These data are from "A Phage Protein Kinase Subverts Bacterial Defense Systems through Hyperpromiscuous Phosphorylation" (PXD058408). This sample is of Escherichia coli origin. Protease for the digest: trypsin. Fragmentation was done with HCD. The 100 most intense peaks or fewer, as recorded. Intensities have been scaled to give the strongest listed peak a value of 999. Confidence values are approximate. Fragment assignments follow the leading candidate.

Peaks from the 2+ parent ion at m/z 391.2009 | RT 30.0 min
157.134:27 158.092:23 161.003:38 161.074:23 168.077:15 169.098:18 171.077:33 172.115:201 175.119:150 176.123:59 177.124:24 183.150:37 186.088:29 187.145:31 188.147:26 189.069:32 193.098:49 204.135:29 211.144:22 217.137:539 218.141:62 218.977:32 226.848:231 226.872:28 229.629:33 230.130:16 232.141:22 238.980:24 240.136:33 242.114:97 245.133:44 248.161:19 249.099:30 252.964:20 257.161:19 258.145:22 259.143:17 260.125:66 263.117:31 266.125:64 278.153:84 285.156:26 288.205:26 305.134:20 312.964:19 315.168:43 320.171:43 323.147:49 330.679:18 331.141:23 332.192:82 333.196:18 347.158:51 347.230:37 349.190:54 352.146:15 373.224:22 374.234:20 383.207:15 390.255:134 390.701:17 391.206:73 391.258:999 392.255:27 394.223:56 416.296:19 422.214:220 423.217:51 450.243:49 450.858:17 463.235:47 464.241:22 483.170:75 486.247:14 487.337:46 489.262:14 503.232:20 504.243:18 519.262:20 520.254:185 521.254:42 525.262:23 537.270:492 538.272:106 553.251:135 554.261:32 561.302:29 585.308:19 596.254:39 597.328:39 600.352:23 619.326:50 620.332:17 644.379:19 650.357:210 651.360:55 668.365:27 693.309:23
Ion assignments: 278.153 y_2; 349.190 y_3; 450.243 y_4; 537.270 y_5; 650.357 y_6; 245.133 b_2; 504.243 b_5; 519.262 y_5-H2O; 486.247 b_5-H2O; 217.137 a_2; 242.114 int. STA-H2O; 260.125 int. STA; 218.141 a_2 13C; 538.272 y_5 13C; 651.360 y_6 13C
First choice: MISTAMK - fairly high
Chemical formula: C32H60N8O10S2 | Theoretical neutral mass: 780.3874 Da | Mass error: -0.2 ppm | Organism: Escherichia coli | Specificity: one end was not made by the enzyme | Stretches of unproven order: M6-K7